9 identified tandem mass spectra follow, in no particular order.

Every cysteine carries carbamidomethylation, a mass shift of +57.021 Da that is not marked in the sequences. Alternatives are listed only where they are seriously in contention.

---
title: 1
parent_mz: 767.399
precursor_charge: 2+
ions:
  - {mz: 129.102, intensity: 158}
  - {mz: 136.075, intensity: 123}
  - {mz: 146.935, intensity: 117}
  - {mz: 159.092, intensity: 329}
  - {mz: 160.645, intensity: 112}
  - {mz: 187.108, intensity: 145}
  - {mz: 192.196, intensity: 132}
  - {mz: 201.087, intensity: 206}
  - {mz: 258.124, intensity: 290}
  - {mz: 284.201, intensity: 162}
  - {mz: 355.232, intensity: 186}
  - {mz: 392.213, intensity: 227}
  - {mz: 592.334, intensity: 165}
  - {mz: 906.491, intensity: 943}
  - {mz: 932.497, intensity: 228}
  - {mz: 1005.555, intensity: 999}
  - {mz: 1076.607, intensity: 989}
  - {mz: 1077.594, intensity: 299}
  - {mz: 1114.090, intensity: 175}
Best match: EAAWAVSNLSISGTK
Chance of being right: 90%
PTMs: none; Calculated mass: 1532.7835 Da; Order not shown by the fragments: E1-A2, A3-W4, S7-L9, S10-I11, S12-K15
What each peak is:
ion	m/z
y10	1005.555
y11	1076.607
y9	906.491
imm W	159.092
int(AW)	258.124
y4	392.213
b2	201.087
y6	592.334
y1-H2O	129.102
int(VS)	187.108

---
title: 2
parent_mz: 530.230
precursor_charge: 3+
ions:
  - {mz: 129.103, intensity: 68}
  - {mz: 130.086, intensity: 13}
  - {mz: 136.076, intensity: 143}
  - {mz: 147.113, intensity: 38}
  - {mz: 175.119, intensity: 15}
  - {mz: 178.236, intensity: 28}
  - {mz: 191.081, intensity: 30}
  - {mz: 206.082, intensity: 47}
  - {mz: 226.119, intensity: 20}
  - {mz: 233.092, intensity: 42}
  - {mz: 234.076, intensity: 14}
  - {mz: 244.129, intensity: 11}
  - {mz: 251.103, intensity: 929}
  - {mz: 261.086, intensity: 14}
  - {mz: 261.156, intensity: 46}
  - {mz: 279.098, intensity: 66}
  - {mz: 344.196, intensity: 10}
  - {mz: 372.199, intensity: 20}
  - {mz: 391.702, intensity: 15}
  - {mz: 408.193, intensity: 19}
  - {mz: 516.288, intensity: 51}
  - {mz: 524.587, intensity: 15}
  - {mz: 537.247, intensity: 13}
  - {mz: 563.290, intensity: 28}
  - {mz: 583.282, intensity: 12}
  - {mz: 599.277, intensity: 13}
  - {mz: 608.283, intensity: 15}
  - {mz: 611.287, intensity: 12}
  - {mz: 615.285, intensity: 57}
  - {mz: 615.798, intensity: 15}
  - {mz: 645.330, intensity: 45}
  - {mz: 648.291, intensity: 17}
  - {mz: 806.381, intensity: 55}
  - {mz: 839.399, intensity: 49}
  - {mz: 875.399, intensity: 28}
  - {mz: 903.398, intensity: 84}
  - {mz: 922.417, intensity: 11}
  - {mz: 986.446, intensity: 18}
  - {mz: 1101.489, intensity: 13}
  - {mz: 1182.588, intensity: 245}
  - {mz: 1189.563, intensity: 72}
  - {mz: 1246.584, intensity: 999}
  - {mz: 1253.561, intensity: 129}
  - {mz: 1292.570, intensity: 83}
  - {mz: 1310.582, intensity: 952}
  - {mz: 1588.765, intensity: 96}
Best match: DYGGTRPSM[Oxidation]AEM[Oxidation]NK
Chance of being right: 90%
PTMs: oxidation on M9 and oxidation on M12; Calculated mass: 1587.6657 Da; Order not shown by the fragments: D1-Y2, G4-E11
What each peak is:
ion	m/z
y12-CH4SO	1246.584
y12	1310.582
a2	251.103
imm Y	136.076
y11	1253.561
y12-H2O	1292.570
y11-CH4SO	1189.563
y1-H2O	129.103
b2	279.098
y2	261.156
y1	147.113
int(GGTR)	372.199
y3	408.193
b2-H2O	261.086
y1-NH3	130.086
y2-NH3	244.129
y3-CH4SO	344.196

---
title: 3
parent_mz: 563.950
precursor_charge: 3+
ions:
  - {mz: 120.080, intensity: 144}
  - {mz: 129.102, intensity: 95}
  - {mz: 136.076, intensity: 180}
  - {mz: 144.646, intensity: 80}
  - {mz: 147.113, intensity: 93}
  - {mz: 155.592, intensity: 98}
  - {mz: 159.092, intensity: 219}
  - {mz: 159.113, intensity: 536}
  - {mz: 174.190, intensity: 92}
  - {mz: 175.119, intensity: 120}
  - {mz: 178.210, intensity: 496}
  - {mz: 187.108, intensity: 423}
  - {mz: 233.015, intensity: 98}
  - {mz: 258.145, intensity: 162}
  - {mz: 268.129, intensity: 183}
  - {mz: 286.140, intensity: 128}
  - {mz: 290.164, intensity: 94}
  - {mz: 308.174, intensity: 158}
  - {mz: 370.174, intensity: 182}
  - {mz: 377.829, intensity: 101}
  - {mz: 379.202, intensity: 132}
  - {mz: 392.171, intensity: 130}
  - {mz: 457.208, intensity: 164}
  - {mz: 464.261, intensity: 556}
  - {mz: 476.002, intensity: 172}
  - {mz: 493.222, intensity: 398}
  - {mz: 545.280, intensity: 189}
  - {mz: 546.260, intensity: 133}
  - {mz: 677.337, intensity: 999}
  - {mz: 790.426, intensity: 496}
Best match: SVAWSPSGQLLATCGR
Chance of being right: 90%
PTMs: only the fixed ones; Calculated mass: 1688.8304 Da; Order not shown by the fragments: S1-V2, W4-Q9, L11-A12, C14-G15
What each peak is:
ion	m/z
y6	677.337
a2	159.113
y7	790.426
b2	187.108
y4	493.222
imm W	159.092
int(PSGQ)	370.174
b3	258.145
y3	392.171
y1	175.119

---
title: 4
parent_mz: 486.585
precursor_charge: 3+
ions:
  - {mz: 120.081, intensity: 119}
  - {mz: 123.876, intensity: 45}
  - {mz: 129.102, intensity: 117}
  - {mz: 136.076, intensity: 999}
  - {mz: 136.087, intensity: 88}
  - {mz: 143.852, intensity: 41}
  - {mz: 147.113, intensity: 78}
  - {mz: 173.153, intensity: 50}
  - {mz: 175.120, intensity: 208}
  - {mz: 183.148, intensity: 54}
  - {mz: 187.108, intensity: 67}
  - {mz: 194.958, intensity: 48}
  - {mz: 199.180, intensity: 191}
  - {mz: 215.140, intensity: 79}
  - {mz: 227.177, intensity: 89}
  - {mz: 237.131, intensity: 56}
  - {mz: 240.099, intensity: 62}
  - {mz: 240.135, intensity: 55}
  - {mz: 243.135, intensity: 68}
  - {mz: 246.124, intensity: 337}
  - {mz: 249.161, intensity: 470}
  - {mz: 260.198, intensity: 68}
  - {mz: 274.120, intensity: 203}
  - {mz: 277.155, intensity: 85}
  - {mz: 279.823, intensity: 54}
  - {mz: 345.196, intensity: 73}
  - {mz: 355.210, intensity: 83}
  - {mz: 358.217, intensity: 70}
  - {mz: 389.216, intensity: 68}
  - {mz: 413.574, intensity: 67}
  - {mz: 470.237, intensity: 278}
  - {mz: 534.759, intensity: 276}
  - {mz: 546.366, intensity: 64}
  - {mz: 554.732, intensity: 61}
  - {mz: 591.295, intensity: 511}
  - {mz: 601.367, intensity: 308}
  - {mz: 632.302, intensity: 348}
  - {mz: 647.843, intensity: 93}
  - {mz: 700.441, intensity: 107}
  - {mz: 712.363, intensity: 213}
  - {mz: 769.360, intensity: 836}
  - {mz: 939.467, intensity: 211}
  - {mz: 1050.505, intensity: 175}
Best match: YLLEGLHEDVNR
Chance of being right: 99%
PTMs: none; Calculated mass: 1456.7310 Da; Order not shown by the fragments: G5-L6, E8-N11
What each peak is:
ion	m/z
imm Y	136.076
y6	769.360
y10++	591.295
a2	249.161
y5	632.302
y8++	470.237
y9++	534.759
y8	939.467
y1	175.120
int(LL-CO)	199.180
y9-H2O	1050.505
y11++	647.843
int(LL)	227.177
b2	277.155
int(LE-CO)	215.140
int(LE)	243.135

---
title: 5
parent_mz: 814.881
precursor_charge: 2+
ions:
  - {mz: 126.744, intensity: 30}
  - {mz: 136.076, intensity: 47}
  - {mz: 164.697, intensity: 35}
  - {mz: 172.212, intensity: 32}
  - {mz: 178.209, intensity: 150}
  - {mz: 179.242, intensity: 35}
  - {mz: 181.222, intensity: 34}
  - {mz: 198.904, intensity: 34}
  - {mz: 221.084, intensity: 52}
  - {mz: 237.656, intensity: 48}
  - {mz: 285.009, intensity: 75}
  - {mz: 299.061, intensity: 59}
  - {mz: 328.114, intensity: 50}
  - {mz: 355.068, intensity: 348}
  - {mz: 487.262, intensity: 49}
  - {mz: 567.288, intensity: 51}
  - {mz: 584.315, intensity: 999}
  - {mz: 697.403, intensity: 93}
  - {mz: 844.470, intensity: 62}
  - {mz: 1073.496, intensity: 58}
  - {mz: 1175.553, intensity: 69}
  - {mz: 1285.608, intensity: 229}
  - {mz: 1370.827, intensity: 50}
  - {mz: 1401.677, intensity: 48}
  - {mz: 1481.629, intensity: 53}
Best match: EVDPDDNFLPPSQR
Chance of being right: 90%
PTMs: none; Calculated mass: 1627.7478 Da; Order not shown by the fragments: E1-D3, P4-N7, P11-R14
What each peak is:
ion	m/z
y5	584.315
y11	1285.608
y6	697.403
y7	844.470
y5-NH3	567.288
int(DPD)	328.114
y4	487.262

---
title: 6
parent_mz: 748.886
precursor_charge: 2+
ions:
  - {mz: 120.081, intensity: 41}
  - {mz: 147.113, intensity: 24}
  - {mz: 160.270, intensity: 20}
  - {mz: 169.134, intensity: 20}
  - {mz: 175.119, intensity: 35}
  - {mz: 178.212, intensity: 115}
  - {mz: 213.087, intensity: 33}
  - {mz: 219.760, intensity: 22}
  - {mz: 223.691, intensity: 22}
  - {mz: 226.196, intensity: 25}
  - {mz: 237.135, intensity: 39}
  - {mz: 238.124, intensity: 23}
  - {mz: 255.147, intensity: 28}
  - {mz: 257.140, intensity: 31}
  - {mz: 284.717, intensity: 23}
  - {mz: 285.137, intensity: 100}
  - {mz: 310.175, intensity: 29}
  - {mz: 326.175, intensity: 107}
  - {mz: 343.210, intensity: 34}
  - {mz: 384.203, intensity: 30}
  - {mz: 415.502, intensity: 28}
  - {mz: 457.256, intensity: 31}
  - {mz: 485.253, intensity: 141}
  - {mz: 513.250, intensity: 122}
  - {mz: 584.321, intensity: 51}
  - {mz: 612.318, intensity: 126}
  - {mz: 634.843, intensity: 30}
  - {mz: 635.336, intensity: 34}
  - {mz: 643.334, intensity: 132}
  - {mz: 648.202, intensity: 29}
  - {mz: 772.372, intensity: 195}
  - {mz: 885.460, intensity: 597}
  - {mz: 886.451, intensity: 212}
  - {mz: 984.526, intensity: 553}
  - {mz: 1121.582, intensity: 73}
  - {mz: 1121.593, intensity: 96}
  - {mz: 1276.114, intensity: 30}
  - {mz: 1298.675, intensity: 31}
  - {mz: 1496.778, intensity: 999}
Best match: LDFHVLEWNPAR
Chance of being right: 99%
PTMs: none; Calculated mass: 1495.7572 Da; Order not shown by the fragments: L1-D2, P10-A11
What each peak is:
ion	m/z
precursor	1496.778
y7	885.460
y8	984.526
y6	772.372
a4	485.253
y5	643.334
b5	612.318
b4	513.250
int(FH)	285.137
y9	1121.582
a5	584.321
imm F	120.081
int(HV)	237.135
y1	175.119
y3	343.210
int(FH-CO)	257.140
y4	457.256
y10++	634.843
int(FHV)	384.203

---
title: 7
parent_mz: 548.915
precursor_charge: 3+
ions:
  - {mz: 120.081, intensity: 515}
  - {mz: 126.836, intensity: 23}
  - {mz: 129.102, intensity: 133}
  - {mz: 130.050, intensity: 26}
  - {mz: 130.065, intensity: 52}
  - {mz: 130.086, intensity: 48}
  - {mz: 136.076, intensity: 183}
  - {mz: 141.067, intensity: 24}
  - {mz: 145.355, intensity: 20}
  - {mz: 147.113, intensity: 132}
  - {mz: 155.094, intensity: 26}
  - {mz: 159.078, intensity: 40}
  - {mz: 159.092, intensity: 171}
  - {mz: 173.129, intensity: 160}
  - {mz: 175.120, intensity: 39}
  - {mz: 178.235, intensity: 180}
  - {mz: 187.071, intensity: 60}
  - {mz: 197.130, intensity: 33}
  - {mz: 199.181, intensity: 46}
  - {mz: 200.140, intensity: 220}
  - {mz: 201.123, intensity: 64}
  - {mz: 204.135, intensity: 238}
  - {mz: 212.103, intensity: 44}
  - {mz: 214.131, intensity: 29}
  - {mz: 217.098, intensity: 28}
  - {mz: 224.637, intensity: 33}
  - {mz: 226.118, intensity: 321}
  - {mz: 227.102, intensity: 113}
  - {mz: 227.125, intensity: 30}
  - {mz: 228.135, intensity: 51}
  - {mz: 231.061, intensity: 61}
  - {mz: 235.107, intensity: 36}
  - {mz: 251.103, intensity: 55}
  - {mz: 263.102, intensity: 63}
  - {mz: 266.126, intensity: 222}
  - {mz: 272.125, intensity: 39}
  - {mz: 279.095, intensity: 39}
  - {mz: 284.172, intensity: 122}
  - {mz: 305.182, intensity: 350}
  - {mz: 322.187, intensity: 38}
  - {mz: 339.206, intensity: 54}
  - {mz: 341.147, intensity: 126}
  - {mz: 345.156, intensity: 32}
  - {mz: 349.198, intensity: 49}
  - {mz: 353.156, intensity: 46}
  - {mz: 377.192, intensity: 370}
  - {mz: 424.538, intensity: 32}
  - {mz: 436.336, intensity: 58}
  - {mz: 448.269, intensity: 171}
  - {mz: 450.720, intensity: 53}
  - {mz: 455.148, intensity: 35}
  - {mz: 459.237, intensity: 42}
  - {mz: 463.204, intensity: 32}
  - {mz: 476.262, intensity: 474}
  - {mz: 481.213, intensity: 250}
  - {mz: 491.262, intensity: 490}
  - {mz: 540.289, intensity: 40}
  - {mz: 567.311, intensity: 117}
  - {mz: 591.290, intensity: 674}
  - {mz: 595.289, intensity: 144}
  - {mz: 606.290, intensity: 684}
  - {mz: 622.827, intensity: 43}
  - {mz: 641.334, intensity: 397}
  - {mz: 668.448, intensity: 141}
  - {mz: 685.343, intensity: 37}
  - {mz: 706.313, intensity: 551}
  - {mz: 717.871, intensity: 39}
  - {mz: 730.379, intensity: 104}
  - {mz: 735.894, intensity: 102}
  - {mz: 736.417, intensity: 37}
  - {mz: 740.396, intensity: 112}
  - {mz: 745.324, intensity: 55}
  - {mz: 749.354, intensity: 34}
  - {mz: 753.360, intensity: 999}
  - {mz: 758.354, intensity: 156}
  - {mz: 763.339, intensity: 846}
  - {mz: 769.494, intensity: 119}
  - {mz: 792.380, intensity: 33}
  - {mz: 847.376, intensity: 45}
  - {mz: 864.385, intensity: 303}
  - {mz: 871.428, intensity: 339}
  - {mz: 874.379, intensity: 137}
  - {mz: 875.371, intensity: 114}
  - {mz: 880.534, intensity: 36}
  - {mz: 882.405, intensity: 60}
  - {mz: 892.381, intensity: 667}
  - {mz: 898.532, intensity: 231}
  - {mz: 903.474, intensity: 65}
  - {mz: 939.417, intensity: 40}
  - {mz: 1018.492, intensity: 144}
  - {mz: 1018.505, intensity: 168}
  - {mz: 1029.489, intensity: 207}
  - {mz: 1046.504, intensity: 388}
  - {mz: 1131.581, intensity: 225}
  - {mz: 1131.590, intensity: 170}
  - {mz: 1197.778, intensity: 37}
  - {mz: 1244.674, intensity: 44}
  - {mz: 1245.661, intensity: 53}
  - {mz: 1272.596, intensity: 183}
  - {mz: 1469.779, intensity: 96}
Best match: RGYVDDGEFDWTGK
Chance of being right: 99%
PTMs: none; Calculated mass: 1643.7216 Da; Order not shown by the fragments: R1-G2
What each peak is:
ion	m/z
y6	753.360
b7	763.339
y5	606.290
b5	591.290
b8	892.381
b6	706.313
imm F	120.081
y4	491.262
b4	476.262
b3	377.192
y3	305.182
y7-H2O	864.385
y2	204.135
imm Y	136.076
imm W	159.092
a4	448.269
y1-H2O	129.102
y1	147.113
int(FD)	263.102
int(DD)	231.061
int(GE)	187.071
y7	882.405
b7-H2O	745.324
a3	349.198
y1-NH3	130.086
b4-NH3	459.237
y8	939.417
int(TG)	159.078
int(FD-CO)	235.107
int(WTG)	345.156
b2	214.131
int(TG-H2O)	141.067

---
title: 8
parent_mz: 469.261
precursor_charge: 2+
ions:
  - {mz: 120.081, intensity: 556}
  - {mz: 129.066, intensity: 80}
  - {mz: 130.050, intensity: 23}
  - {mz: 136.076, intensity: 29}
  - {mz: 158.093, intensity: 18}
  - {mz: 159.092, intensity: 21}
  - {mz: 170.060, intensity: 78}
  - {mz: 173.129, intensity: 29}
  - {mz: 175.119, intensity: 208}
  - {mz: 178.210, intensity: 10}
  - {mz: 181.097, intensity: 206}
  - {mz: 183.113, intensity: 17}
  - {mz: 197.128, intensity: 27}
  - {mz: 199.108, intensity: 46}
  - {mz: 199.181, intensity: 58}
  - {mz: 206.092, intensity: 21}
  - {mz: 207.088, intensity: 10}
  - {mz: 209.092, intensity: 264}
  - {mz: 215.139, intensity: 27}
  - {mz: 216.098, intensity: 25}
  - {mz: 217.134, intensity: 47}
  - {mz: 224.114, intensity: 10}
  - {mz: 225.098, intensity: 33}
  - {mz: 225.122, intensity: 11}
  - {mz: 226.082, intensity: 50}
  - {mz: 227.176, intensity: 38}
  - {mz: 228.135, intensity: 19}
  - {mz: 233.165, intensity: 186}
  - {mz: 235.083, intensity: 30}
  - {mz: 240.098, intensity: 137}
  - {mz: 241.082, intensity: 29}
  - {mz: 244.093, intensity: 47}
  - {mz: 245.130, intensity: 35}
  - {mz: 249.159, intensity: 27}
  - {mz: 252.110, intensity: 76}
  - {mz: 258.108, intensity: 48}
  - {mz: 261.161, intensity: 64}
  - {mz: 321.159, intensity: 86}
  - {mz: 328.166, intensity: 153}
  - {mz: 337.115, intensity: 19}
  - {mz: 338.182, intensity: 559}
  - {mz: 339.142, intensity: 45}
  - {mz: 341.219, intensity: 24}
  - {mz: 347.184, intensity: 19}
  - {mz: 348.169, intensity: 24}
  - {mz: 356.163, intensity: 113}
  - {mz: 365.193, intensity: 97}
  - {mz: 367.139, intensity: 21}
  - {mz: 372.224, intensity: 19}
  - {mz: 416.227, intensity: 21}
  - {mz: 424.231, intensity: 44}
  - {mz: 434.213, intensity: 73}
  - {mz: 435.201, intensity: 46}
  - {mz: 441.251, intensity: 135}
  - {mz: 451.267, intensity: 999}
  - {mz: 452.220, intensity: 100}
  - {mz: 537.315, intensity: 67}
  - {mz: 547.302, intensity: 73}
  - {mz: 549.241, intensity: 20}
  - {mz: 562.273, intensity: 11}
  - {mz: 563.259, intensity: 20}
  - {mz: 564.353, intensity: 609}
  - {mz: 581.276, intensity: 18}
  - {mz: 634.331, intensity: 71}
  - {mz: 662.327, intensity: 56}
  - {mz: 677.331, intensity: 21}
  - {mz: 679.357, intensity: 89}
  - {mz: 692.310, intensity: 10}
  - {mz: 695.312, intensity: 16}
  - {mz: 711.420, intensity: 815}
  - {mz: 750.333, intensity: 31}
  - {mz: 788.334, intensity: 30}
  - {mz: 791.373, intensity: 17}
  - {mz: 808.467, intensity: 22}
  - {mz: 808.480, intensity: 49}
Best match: EPFLLYR
Chance of being right: 99%
PTMs: none; Calculated mass: 936.5069 Da; Order not shown by the fragments: none
What each peak is:
ion	m/z
y3	451.267
y5	711.420
y4	564.353
y2	338.182
imm F	120.081
b2-H2O	209.092
y1	175.119
int(FL-CO)	233.165
b3-H2O	356.163
y2-NH3	321.159
int(FL)	261.161
int(LL-CO)	199.181
int(PF-CO)	217.134
a2	199.108
int(LL)	227.176
int(PF)	245.130
imm Y	136.076
y6	808.467
y1-NH3	158.093

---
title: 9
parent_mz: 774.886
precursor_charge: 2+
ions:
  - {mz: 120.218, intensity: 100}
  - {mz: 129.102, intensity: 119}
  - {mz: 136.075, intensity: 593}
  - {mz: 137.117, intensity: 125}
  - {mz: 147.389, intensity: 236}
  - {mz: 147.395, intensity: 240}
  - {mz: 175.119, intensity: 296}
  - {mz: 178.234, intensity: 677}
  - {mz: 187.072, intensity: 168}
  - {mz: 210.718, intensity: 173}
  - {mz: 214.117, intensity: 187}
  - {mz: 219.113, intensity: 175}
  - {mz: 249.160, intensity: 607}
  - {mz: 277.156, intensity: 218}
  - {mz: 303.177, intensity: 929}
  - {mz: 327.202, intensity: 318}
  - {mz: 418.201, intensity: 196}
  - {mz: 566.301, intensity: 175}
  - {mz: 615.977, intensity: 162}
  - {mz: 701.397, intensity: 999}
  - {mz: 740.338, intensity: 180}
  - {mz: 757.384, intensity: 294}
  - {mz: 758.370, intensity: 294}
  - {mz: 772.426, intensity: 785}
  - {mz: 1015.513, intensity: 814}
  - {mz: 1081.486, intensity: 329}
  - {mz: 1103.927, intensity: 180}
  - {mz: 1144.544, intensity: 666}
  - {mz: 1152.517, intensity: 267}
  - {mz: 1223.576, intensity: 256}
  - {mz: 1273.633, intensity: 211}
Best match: LYQENEAGLLDQR
Chance of being right: 99%
PTMs: none; Calculated mass: 1547.7580 Da; Order not shown by the fragments: L1-Y2, N5-E6, G8-L10
What each peak is:
ion	m/z
y6	701.397
y2	303.177
y9	1015.513
y7	772.426
y10	1144.544
a2	249.160
imm Y	136.075
y1	175.119
b2	277.156
y3	418.201

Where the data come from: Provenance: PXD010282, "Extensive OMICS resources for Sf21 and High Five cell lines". Species listed for the study: Spodoptera frugiperda and Trichoplusia ni. The protease used was trypsin. These are deconvoluted peaks, so an ion of higher charge, the precursor included, can appear at its 1+ m/z.